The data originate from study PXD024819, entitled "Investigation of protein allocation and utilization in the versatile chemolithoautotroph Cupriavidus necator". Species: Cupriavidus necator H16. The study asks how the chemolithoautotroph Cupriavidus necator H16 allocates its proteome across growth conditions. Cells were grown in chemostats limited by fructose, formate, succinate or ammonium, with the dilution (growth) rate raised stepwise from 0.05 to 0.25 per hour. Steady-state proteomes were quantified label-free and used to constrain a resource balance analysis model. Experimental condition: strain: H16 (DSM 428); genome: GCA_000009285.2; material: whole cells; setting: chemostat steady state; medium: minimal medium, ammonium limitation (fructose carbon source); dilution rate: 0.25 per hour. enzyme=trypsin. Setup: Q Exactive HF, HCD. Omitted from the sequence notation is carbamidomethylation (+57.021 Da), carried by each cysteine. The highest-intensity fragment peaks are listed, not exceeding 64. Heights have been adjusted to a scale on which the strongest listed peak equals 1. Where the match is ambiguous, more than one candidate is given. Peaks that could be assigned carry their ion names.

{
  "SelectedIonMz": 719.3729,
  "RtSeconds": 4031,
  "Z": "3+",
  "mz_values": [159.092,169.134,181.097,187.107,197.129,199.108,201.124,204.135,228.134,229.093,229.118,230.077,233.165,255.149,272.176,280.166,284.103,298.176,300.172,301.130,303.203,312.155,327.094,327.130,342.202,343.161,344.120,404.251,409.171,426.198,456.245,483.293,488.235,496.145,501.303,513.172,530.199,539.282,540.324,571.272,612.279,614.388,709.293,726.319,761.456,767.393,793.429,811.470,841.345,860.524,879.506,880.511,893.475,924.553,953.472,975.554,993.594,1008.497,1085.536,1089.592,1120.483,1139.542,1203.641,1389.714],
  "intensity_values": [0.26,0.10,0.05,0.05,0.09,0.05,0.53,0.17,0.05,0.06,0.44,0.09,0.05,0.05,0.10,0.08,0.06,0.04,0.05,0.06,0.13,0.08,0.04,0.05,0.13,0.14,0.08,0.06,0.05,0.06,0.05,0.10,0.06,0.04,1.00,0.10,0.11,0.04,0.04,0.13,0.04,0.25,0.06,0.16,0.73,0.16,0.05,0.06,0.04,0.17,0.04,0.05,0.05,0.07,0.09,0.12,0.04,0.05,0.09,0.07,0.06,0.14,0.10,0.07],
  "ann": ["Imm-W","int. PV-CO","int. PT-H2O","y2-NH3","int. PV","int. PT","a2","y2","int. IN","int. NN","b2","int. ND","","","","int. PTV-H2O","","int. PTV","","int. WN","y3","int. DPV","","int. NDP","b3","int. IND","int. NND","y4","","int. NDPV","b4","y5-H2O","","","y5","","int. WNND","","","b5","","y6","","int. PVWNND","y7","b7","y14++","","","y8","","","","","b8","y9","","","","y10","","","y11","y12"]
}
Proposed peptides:
* DLINDPVWNNDVFLPTVGK [0.99]
Mods: none
Formula: C99H150N24O30
Mass error: +0.9 ppm
Matched intensity: 81%
Backbone bonds with an ion: 15 of 18
Species: Cupriavidus necator